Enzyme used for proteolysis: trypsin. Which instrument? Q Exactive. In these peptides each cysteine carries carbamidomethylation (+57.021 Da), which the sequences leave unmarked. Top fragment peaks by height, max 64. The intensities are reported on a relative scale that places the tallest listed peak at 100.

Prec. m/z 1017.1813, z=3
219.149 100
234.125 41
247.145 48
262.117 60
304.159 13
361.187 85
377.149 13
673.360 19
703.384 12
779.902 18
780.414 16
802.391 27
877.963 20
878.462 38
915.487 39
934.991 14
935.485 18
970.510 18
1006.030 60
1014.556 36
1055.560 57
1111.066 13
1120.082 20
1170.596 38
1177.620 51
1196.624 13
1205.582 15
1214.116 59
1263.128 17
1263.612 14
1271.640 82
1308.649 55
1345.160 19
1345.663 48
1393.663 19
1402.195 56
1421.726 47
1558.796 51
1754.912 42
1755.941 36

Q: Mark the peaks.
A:
* 219.149 = a2
* 234.125 = internal FN-CO
* 247.145 = b2
* 262.117 = internal FN
* 304.159 = y2
* 361.187 = b3
* 673.360 = y5
* 779.902 = y12++
* 802.391 = y6
* 877.963 = y14++
* 878.462 = y14++ 13C
* 915.487 = y7
* 934.991 = y15++
* 935.485 = y15++ 13C
* 970.510 = y16++
* 1006.030 = y17++
* 1014.556 = y8
* 1055.560 = y18++
* 1111.066 = y19-H2O++
* 1120.082 = y19++
* 1177.620 = y9
* 1214.116 = y21++
* 1263.128 = y22-NH3++
* 1271.640 = y22++
* 1308.649 = y10
* 1345.160 = y23++
* 1345.663 = y23++ 13C
* 1393.663 = y24-NH3++
* 1402.195 = y24++
* 1421.726 = y11
* 1558.796 = y12
* 1754.912 = y14

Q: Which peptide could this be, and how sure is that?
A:
* VFNFDTSEVAANPVHLMYVLEQQIER (99%)

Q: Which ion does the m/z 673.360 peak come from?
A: The identity of the m/z 673.360 peak is y5: the last 5 residues (QQIER), charge 1+.